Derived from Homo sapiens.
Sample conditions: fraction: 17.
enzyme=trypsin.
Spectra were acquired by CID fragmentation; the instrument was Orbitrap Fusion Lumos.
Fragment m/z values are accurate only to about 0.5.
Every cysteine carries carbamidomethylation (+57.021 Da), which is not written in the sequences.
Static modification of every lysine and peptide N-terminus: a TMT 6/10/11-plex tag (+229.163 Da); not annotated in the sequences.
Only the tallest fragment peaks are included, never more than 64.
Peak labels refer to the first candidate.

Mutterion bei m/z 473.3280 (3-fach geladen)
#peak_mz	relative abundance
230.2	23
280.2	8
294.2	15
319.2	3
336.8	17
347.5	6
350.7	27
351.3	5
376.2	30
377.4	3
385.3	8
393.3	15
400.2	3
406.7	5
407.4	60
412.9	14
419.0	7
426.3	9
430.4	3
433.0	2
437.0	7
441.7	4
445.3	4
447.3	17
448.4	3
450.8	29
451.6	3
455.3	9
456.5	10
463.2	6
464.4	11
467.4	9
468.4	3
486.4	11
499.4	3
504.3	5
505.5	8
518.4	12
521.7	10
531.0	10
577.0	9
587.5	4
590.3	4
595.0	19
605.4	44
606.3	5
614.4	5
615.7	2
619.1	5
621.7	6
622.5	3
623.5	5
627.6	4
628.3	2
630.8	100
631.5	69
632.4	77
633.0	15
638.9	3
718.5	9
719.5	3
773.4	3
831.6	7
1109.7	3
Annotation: [(294.2, "b(1)²⁺ or y(4)-H2O²⁺"), (350.7, "b(2)²⁺ or y(5)-H2O²⁺"), (376.2, "y(1)"), (377.4, "y(1) M+1"), (407.4, "b(3)²⁺"), (430.4, "y(2)-NH3"), (447.3, "y(2)"), (448.4, "y(2) M+1"), (450.8, "b(4)²⁺"), (467.4, "precursor-H2O³⁺"), (486.4, "b(5)²⁺"), (518.4, "y(3)"), (521.7, "b(6)²⁺"), (587.5, "b(1)"), (605.4, "y(4)"), (606.3, "y(4) M+1"), (718.5, "y(5)"), (719.5, "y(5) M+1"), (831.6, "y(6)")]
Match: KLLSAAK - 0.99
Modified residues: only the fixed ones
Monoisotopic mass: 1416.9637 Da
Precursor mass error: -1.1 ppm
Organism: Homo sapiens
Residues the ladder does not order: none